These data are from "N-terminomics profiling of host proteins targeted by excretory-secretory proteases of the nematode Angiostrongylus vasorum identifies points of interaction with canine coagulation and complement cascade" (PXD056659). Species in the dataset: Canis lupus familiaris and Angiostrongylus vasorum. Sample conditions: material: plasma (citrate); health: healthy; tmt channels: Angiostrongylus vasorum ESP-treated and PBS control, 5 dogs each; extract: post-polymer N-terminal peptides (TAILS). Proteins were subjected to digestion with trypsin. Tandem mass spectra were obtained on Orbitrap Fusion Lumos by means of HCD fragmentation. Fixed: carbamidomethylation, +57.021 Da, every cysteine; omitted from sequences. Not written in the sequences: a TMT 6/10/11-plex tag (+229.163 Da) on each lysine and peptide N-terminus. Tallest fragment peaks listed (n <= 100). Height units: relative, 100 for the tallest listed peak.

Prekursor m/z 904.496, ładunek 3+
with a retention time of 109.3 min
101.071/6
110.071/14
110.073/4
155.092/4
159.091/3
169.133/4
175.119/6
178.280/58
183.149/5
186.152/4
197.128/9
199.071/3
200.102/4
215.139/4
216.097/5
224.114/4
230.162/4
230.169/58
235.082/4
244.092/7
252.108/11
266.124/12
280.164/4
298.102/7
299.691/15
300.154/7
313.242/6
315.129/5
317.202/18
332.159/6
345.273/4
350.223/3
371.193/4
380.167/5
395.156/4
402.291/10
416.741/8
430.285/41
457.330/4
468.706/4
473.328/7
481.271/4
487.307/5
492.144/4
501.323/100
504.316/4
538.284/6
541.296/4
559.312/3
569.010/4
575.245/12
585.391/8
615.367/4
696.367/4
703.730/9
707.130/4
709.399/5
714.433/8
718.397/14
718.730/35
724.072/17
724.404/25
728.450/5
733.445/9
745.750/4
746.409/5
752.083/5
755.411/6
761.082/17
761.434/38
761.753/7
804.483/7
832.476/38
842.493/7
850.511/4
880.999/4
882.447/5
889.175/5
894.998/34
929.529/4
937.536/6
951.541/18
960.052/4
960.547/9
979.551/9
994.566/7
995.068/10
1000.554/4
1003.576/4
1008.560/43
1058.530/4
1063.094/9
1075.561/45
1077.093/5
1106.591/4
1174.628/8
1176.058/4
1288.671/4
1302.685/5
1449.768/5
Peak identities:
- imm(Q), 101.071
- imm(H), 110.071
- int(AQ), 200.102
- int(QD-CO), 216.097
- int(NH-CO), 224.114
- whole tag, 230.169
- int(QD), 244.092
- int(NH), 252.108
- int(HQ), 266.124
- y3-H2O, 300.154
- int(AQD), 315.129
- b1, 317.202
- int(APY), 332.159
- int(QLE), 371.193
- int(NHQ), 380.167
- a2, 402.291
- b2, 430.285
- a3, 473.328
- int(EK), 487.307
- b3, 501.323
- y5-H2O, 541.296
- y5, 559.312
- int(PYAQD), 575.245
- int(KLN), 585.391
- int(QEK), 615.367
- y6, 696.367
- int(VQEK), 714.433
- int(QEKL), 728.450
- a5, 733.445
- b5, 761.434
- a6, 804.483
- b6, 832.476
- b12 2+, 894.998
- b13 2+, 951.541
- b14 2+, 1008.560
- b8-NH3, 1058.530
- b8, 1075.561
- b15 2+, 1077.093
- b9, 1174.628
- b10, 1302.685
ID: SLAPYAQDVQEKLNHQLEGL
Confidence: very high, 99%
Other contenders: n/a
Mods: only the fixed ones | Calculated mass: 2710.4696 Da | Intensity explained: 58% | Backbone bonds with an ion: 12 of 19 | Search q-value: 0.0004 | Protein match: Apolipoprotein A-IV (APOA4, E2RE76) | Precursor neutral mass: 2710.466 Da